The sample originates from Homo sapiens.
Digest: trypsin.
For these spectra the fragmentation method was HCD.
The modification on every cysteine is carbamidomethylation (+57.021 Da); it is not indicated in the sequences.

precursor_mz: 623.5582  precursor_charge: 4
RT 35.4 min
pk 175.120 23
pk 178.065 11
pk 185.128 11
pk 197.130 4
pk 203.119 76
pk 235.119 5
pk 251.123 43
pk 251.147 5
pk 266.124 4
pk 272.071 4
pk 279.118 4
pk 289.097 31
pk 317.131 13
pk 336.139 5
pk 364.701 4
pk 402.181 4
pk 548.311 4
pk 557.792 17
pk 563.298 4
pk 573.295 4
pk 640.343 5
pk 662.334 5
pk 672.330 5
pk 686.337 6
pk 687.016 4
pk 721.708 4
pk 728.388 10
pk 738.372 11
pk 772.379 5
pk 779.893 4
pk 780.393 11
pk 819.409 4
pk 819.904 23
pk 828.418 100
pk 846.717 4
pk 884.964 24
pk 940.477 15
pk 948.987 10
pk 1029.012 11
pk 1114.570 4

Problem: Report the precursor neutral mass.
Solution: Neutral mass: 2490.204 Da; formula: (m/z − 1.00728) × 4.

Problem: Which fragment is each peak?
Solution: 175.12: y1 | 235.12: internal PH | 251.12: a2 | 279.12: b2 | 289.10: internal CQ | 317.13: internal GVC | 336.14: b3 | 364.70: y5^2 | 402.18: internal CQL | 548.31: y4-NH3 | 557.79: y8^2 | 672.33: y10^2 | 686.34: y16^3 | 728.39: y5 | 738.37: y18^3 | 779.89: y12^2 | 819.41: y13-H2O^2 | 819.90: y13-NH3^2 | 828.42: y13^2 | 884.96: y14^2 | 940.48: y15-NH3^2 | 948.99: y15^2 | 1029.01: y16^2 | 1114.57: y8

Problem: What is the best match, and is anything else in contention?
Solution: FMGVCQLPSKNDEKEYPHRR (confidence 0.99)

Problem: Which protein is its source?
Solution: DNA polymerase beta (POLB, P06746), residues 235 to 254.

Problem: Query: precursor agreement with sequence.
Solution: m/z (calc) = 623.5547; error = +5.6 ppm.

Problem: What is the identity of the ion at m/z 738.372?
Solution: The ion y18^3 accounts for m/z 738.372: the last 18 residues (GVCQLPSKNDEKEYPHRR), charge 3+.